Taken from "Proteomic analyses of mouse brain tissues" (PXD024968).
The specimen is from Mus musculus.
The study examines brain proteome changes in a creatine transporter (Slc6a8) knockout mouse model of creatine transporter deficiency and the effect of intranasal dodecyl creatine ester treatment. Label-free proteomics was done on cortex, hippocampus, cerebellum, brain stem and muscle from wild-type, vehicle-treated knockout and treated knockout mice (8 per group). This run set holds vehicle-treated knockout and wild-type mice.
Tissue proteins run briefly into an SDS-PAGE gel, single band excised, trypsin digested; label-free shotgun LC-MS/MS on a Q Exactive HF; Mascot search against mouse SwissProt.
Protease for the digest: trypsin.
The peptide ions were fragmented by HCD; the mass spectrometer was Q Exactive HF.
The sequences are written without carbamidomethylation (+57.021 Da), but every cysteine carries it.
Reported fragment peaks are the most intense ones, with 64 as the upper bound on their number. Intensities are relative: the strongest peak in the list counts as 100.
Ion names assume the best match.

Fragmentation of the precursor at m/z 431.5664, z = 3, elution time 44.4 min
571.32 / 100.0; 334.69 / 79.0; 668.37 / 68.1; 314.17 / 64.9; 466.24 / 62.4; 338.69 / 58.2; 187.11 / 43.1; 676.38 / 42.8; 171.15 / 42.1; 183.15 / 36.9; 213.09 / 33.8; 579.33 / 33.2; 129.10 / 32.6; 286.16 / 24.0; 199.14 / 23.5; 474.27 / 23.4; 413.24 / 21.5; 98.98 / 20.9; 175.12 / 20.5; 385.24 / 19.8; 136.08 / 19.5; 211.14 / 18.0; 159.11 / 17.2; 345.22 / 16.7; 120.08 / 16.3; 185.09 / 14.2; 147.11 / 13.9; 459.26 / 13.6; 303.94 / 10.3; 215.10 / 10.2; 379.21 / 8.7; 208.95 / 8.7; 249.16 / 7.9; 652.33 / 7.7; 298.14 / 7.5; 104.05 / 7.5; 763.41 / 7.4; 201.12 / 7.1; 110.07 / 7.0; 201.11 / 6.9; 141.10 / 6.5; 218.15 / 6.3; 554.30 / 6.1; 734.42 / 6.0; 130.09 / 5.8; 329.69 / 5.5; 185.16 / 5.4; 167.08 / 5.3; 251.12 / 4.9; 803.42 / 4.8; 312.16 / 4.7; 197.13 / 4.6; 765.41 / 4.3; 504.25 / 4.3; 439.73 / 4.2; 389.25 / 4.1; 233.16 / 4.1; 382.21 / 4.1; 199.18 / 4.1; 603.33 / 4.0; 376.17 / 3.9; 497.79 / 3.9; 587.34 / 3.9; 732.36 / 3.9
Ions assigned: 171.15 -> a2+ | 175.12 -> y1+ | 185.09 -> int. PD-CO | 187.11 -> int. VD-CO | 197.13 -> int. VP | 199.14 -> b2+ | 213.09 -> int. PD | 215.10 -> int. VD | 286.16 -> y5++ | 298.14 -> int. PEA | 312.16 -> int. DVP | 314.17 -> b3+ | 334.69 -> y6++ | 345.22 -> y3+ | 385.24 -> a4+ | 413.24 -> b4+ | 474.27 -> y4+ | 554.30 -> y5-NH3+ | 571.32 -> y5+ | 668.37 -> y6+
Candidate: VVDVPDPPEAVR
Posterior probability: 0.99
Modifications: none | Chemical formula: C57H93N15O19 | Monoisotopic mass: 1291.6772 Da | Precursor error: +0.1 ppm | Explained intensity: 53% | Cleavages seen: 8 of 11 | Stretches of unproven order: P5-D6, A10-V11